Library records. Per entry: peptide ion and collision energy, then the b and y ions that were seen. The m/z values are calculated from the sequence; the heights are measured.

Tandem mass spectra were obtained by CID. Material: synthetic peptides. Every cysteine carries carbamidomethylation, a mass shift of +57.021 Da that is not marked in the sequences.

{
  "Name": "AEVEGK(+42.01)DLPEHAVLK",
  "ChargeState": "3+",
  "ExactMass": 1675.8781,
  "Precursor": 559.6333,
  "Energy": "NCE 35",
  "peakList": [[201.087, 9, "b2"], [300.155, 3, "b3"], [397.232, 2, "y7^2"], [429.198, 1, "b4"], [453.774, 3, "y8^2"], [491.248, 4, "b9^2"], [511.287, 2, "y9^2"], [624.851, 14, "y11^2"], [689.372, 28, "y12^2"], [738.906, 100, "y13^2"], [771.352, 2, "b7"], [793.457, 1, "y7"], [803.428, 2, "y14^2"]]
}

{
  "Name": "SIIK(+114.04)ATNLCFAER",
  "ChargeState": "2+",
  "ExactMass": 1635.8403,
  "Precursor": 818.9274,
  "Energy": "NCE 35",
  "peakList": [[304.162, 4, "y2"], [314.207, 12, "b3"], [375.199, 11, "y3"], [421.740, 1, "b7^2"], [455.216, 1, "y7^2"], [505.740, 1, "y8^2"], [522.267, 19, "y4"], [541.258, 2, "y9^2"], [556.345, 18, "b4"], [558.298, 2, "b9^2"], [627.382, 16, "b5"], [631.832, 3, "b10^2"], [662.327, 68, "y10^2"], [667.350, 2, "b11^2"], [682.298, 47, "y5"], [718.869, 100, "y11^2"], [728.430, 10, "b6"], [731.872, 2, "b12^2"], [775.411, 10, "y12^2"], [795.382, 32, "y6"], [842.473, 5, "b7"], [909.425, 28, "y7"], [955.557, 15, "b8"], [1010.472, 59, "y8"], [1081.510, 82, "y9"], [1115.588, 8, "b9"], [1262.656, 12, "b10"], [1323.647, 10, "y10"], [1333.693, 5, "b11"], [1436.731, 3, "y11"], [1462.736, 10, "b12"]]
}

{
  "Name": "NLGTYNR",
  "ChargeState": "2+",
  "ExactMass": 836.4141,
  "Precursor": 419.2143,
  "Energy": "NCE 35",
  "peakList": [[228.134, 33, "b2"], [285.156, 3, "b3"], [289.162, 1, "y2"], [362.193, 5, "y6^2"], [386.203, 6, "b4"], [452.225, 9, "y3"], [553.273, 7, "y4"], [610.294, 100, "y5"]]
}

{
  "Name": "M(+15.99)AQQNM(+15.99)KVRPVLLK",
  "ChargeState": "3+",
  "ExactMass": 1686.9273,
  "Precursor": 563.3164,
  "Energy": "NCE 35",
  "peakList": [[219.080, 6, "b2"], [260.197, 6, "y2"], [347.138, 11, "b3"], [412.789, 6, "y7^2"], [475.197, 6, "b4"], [476.837, 11, "y8^2"], [607.376, 28, "y10^2"], [658.334, 6, "b11^2"], [671.405, 50, "y11^2"], [714.876, 50, "b12^2"], [725.503, 11, "y6"], [735.435, 61, "y12^2"], [736.275, 11, "b6"], [770.953, 17, "y13^2"], [771.418, 100, "b13^2"]]
}